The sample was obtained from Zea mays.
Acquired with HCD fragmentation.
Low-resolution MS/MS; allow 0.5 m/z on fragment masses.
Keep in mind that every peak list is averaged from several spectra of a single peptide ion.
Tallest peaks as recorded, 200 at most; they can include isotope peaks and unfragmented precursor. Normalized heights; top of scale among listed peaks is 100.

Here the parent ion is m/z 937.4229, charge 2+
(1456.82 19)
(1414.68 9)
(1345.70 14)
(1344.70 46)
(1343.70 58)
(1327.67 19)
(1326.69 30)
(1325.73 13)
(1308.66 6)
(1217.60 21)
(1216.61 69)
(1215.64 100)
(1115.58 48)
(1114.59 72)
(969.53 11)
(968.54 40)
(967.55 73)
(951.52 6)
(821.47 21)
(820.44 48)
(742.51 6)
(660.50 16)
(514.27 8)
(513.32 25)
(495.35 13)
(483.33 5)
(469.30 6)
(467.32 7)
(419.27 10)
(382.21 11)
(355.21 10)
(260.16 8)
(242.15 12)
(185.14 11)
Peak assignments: y5+ (660.50), y6+ +C(+57.02) (820.44), y7+ +F (967.55), y8+ +F (1114.59), y9+ +T (1215.64), y10+ +Q (1343.70), y11+ +L (1456.82), y10-NH3+ (1326.69), b6-H2O+ (513.32), b8-H2O+ (742.51), y10-H2O+ or b12-NH3+ (1325.73), y6+ iso1 (821.47), y7+ iso1 (968.54), y8+ iso1 (1115.58), y9+ iso1 (1216.61), y10-NH3+ iso1 (1327.67), y10+ iso1 (1344.70)
Proposed peptides: {"GTDGSLQTFFC(+57.02)QDELR": "90%"}
Chemical formula: C79H120N22O29S
Cleavages seen: 7 of 15
Source protein: Beta-fructofuranosidase 1 (IVR1, P49175)
Residues: 557-572
Taxon: Zea mays